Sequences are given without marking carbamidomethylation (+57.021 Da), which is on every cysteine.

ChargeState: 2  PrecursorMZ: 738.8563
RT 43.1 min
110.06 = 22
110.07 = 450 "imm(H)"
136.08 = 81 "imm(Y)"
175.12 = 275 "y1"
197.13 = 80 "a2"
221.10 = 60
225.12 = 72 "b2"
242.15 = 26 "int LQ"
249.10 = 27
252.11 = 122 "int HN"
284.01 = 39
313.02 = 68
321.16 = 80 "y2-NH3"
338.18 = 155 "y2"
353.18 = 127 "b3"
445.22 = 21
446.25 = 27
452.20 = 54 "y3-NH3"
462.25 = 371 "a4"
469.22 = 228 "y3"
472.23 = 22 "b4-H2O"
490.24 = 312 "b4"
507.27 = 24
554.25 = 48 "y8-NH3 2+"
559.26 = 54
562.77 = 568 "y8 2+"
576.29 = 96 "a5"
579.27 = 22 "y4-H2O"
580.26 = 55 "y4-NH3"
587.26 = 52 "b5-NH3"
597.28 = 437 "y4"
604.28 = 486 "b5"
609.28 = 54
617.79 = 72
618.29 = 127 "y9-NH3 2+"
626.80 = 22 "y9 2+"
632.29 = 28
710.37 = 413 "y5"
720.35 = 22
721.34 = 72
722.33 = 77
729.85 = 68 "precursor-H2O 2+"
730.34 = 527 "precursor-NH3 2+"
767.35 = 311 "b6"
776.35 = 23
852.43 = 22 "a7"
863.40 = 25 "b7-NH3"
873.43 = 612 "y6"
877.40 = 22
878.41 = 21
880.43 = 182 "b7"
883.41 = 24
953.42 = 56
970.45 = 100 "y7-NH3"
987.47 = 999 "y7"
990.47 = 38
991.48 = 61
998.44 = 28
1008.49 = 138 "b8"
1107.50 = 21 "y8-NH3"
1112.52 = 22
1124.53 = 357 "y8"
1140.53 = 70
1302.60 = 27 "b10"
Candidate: (-17.03)-QLQHNYIQMYR
Certainty: 99%
Formula: C66H97N19O18S | Calculated mass: 1475.6980 Da | Precursor error: +0.1 ppm | Precursor neutral mass: 1475.698 Da

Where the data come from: The specimen is from Homo sapiens. Proteins were cut into peptides with trypsin. Frag. method: HCD.